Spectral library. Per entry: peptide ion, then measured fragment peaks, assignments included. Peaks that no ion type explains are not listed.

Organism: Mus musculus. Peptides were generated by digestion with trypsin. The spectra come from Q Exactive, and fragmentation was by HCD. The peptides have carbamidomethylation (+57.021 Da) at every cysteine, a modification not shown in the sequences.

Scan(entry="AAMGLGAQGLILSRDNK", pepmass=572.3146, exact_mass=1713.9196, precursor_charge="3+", peakList=[(129.103,13,"y1-H2O"),(130.087,7,"y1-NH3"),(143.082,17,"b2"),(143.118,8,"int(GL-CO)"),(147.113,11,"y1"),(171.113,5,"int(GL)"),(189.070,13,"int(MG)"),(228.135,7,"int(GLG)"),(257.125,5,"int(GAQ)"),(260.107,6,"int(AMG)"),(261.156,25,"y2"),(299.172,8,"int(QGL)"),(314.147,6,"int(GAQG)"),(331.145,8,"b4"),(508.299,5,"y9^2"),(563.328,5,"y10-H2O^2"),(563.818,8,"y10-NH3^2"),(607.848,12,"y11^2"),(619.318,20,"y5"),(636.358,76,"y12^2"),(692.901,23,"y13^2"),(712.899,7,"y14-NH3^2"),(721.411,100,"y14^2"),(732.401,31,"y6"),(786.931,45,"y15^2"),(822.453,6,"y16^2"),(828.462,5,"y7-NH3"),(845.485,29,"y7"),(958.576,7,"y8"),(998.568,5,"y9-NH3"),(1015.592,30,"y9"),(1143.646,11,"y10")])
Assignment confidence: secure

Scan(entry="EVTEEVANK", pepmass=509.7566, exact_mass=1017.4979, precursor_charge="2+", peakList=[(72.082,35,"V immonium"),(74.061,31,"T immonium"),(84.045,17,"E-H2O immonium"),(84.082,17,"K-NH3 immonium"),(102.056,20,"a1"),(129.103,35,"y1-H2O"),(130.087,10,"y1-NH3"),(147.113,22,"y1"),(201.124,100,"a2"),(203.103,19,"int(TE-CO)"),(211.108,19,"b2-H2O"),(213.087,12,"int(TE-H2O)"),(229.119,20,"b2"),(231.098,30,"int(TE)"),(244.129,8,"y2-NH3"),(259.093,6,"int(EE)"),(261.156,26,"y2"),(312.156,26,"b3-H2O"),(315.167,5,"y3-NH3"),(332.193,42,"y3"),(342.130,4,"int(TEE-H2O)"),(360.140,16,"int(TEE)"),(386.696,15,"y7-H2O^2"),(395.702,16,"y7^2"),(431.262,29,"y4"),(441.199,8,"b4-H2O"),(459.209,6,"b4"),(542.296,8,"y5-H2O"),(560.305,63,"y5"),(570.240,5,"b5-H2O"),(671.338,9,"y6-H2O"),(689.347,26,"y6"),(790.395,52,"y7")])
Assignment confidence: secure